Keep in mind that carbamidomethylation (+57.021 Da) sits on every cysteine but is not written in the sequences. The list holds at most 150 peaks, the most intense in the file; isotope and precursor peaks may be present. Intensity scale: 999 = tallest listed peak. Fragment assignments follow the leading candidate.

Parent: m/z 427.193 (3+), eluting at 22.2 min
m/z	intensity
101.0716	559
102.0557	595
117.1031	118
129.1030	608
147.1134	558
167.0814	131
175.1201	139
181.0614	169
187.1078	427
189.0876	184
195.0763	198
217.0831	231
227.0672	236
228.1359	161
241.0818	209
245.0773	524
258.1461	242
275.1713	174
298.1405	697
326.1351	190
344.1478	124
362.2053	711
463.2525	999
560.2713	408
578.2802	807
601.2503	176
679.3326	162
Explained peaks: y1 (147.1134); y2 (275.1713); y3 (362.2053); y4 (463.2525); y5 (578.2802); y6 (679.3326); b2 (245.0773); b3 (344.1478); b5 (601.2503); y1-H2O (129.1030); y2-NH3 (258.1461); y5-H2O (560.2713); b2-H2O (227.0672); b3-H2O (326.1351); a1 (102.0557); a2 (217.0831); int TS (189.0876); int VQ (228.1359); Q immonium (101.0716)
Candidate peptides:
1. EDVQETDTSQK: 99%
Elemental formula: C50H82N14O25; Backbone bonds with an ion: 8 of 10; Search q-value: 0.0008; Observed mass: 1278.557 Da; Order taken from the database: E1-D2, Q4-E5

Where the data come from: Digestion: trypsin. Instrument for these spectra: Q Exactive Plus.